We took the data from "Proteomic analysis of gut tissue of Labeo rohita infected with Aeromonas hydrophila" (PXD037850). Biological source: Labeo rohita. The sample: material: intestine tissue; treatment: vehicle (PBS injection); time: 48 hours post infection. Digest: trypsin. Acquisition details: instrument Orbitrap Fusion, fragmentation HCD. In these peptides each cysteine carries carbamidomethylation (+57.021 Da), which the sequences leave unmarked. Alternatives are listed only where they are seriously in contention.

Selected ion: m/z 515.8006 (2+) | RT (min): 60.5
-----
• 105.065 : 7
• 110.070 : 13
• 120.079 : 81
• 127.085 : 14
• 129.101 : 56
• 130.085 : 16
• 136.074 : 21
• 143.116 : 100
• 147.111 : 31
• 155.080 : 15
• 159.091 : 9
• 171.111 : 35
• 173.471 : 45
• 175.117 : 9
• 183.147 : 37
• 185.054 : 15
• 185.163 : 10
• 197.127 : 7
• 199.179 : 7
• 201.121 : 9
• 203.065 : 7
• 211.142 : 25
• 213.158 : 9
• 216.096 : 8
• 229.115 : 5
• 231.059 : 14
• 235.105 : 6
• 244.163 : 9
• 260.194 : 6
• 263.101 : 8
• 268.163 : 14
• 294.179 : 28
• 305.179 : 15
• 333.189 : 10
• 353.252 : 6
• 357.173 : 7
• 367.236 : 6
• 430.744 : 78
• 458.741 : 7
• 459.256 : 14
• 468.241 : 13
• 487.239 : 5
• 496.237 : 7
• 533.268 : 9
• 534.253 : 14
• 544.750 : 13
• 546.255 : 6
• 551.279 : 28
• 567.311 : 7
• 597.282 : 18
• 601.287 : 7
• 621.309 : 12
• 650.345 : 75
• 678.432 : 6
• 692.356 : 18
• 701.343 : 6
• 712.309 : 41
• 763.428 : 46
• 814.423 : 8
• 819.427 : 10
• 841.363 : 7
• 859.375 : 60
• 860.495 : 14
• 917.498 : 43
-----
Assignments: y1 = 147.111 | y2 = 294.179 | y4 = 551.279 | y5 = 650.345 | y6 = 763.428 | y7(2+) = 430.744 | y8 = 917.498 | y8(2+) = 459.256 | b2 = 171.111 | b3 = 268.163 | y1-H2O = 129.101 | y1-NH3 = 130.085 | y4-H2O = 533.268 | y4-NH3 = 534.253 | a2 = 143.116 | internal GP-CO = 127.085 | internal GP = 155.080 | internal PL-CO = 183.147 | internal LV-CO = 185.163 | internal PL = 211.142 | internal LV = 213.158 | internal VQE = 357.173 | internal PLVQE = 567.311 | imm. F = 120.079
Putative peptide: LGPLVQEFK (very strong)
Calculated mass: 1029.5859 Da; Intensity explained: 61%; Cleavages seen: 7 of 8; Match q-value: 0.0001